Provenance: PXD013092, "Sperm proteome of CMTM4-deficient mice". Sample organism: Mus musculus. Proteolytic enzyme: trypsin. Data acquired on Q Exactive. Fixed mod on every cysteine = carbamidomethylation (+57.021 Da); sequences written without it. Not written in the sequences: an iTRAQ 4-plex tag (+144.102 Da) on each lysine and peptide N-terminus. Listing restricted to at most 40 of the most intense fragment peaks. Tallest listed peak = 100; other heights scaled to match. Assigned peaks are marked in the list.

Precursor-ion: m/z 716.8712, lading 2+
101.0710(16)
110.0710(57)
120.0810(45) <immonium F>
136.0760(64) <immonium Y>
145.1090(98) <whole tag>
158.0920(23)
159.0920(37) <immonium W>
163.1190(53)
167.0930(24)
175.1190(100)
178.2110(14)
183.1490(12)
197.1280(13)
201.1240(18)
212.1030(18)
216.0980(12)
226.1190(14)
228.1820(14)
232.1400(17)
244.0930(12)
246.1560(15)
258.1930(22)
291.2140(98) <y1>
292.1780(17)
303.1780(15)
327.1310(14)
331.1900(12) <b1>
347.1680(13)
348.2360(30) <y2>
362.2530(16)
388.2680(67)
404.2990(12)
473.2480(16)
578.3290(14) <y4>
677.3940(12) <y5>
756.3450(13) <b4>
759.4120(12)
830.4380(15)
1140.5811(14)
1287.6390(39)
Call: WYFDVTEGK, near certain, 99%
Modifications: only the fixed ones | Elemental formula: C63[13C]6H97N13[15N]2O18 | Precursor mass error: +0.0 ppm | Matched intensity: 38% | Cleavages seen: 5 of 8 | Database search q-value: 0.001 | Protein match: Amyloid-beta precursor protein (App, P12023) | Location: 307-315 | Precursor neutral mass: 1431.728 Da